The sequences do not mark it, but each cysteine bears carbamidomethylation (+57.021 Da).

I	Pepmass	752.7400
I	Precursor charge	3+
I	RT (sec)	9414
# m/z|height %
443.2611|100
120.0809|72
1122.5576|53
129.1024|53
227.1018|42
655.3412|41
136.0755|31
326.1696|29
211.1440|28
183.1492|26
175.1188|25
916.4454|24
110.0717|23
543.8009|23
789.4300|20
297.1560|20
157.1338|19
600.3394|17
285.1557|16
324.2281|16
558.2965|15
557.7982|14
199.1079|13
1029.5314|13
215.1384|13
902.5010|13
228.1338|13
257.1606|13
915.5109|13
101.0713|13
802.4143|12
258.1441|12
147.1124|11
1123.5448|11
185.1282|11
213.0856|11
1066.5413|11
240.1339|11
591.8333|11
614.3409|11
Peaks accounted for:
y1+ +K	147.1124
y4+ +PAQ	443.2611
y5+ +D	558.2965
y6+ +P	655.3412
y7+ +F	802.4143
y8+ +N	916.4454
y9+ +I	1029.5314
b6+	789.4300
b9++ +PEV	557.7982
b10++ +I	614.3409
y1-H2O+	129.1024
y2-H2O+	257.1606
y2-NH3+	258.1441
a2+	215.1384
int PAQ	297.1560
int PEV	326.1696
immonium Q	101.0713
immonium F	120.0809
Leading candidate: EIRDKFPEVIINFPDPAQK - 99%
Modifications: none; Cleavages seen: 9 of 18; Measured neutral mass: 2255.198 Da; Order not fixed by the main ion series: E1-F6, P7-V9, P16-Q18

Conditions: The sample derives from Homo sapiens. Recorded for this sample: material: primary fibroblasts; treatment: interleukin 1-beta; extract: cytoplasmic fraction; method: Q Exactive, data-dependent, label-free. The protease here was trypsin. The technique used to fragment the peptides was HCD.